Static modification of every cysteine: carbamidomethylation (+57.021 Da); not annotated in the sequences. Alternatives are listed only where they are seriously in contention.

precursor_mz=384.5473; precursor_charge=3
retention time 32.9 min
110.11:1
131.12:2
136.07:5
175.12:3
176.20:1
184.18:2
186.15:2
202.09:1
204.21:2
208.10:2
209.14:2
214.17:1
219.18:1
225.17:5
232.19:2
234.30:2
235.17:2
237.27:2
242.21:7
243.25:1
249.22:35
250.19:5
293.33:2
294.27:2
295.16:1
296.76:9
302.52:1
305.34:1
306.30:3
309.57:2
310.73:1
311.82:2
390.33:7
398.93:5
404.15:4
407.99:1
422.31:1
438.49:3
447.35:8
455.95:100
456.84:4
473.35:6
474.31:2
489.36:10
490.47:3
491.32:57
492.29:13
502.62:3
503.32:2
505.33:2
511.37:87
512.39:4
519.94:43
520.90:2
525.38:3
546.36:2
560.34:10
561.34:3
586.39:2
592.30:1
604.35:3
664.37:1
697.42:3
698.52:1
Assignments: {"y1 +R": 175.12, "y4 +VTN": 489.36, "y5 +A": 560.34, "y6 +H": 697.42, "y7^2+ +V": 398.93, "y8^2+ +N": 455.95, "y9^2+ +Q": 519.94, "b2 +LQ": 242.21, "b5^2+ +NVH": 296.76, "b2-17": 225.17, "y4 iso1": 490.47, "y5 iso1": 561.34, "y6 iso1": 698.52}
Proposed peptide: LQNVHAVTNR
Confidence in the match: 99%
Close rivals: none in contention
Modified residues: none
Elemental formula: C48H82N18O15
Theoretical neutral mass: 1150.6207 Da
Precursor error: -0.5 ppm
Matched intensity: 39%
Backbone bonds with an ion: 7 of 9
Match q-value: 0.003
Measured neutral mass: 1150.620 Da
Residues whose order the peaks leave open: V7-N9

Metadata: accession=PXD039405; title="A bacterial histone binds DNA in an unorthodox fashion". Experimental condition: organism: Bdellovibrio bacteriovorus; material: cells; extract: sucrose gradient top fraction (soluble cytosolic proteins); method: LTQ Orbitrap Velos, CID, 120 min stepped gradient. enzyme=trypsin. Fragmentation type: CID. Fragment masses are of low resolution, good to about 0.5 m/z.